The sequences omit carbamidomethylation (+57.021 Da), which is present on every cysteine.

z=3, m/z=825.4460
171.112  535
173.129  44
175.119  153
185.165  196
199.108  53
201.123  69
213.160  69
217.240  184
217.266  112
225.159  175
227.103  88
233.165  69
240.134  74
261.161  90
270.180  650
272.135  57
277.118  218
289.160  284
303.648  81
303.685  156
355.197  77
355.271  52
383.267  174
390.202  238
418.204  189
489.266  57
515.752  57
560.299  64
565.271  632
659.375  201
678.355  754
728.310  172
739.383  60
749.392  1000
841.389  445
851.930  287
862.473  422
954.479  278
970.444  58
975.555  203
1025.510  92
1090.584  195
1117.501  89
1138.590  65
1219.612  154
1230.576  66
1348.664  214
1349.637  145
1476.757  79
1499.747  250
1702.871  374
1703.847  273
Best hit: AVVLFEIPEKEEDLLALFENR
ID confidence: 99%
Competing matches: -
Modified residues: none
Monoisotopic mass: 2473.3104 Da
Mass error: +2.3 ppm
Share of listed intensity explained: 76%
Bond coverage: 17 of 20
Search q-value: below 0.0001
Measured neutral mass: 2473.316 Da
Stretches of unproven order: A1-V2, F5-E6, P8-E9
Interpreted peaks: 175.12 y1, 289.16 y2, 418.20 y3, 565.27 y4, 678.36 y5, 749.39 y6, 862.47 y7, 975.56 y8, 1090.58 y9, 1219.61 y10, 1348.66 y11, 1476.76 y12, 1702.87 y14, 851.93 y14²⁺, 171.11 b2, 270.18 b3, 383.27 b4, 659.38 b6, 1499.75 b13, 272.14 y2-NH3, 355.27 a4, 185.17 internal VL-CO, 199.11 internal PE-CO, 213.16 internal VL, 227.10 internal PE, 233.17 internal LF-CO, 261.16 internal LF, 277.12 internal FE, 355.20 internal PEK, 390.20 internal LFE, 489.27 internal VLFE, 728.31 internal PEKEED

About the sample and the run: The specimen is from Streptococcus mutans serotype C. Experimental condition: material: cytoplasmic membrane; medium: Terleckyj defined medium; genotype: wild type. The peptides result from digestion with trypsin. These spectra were measured on Q Exactive HF.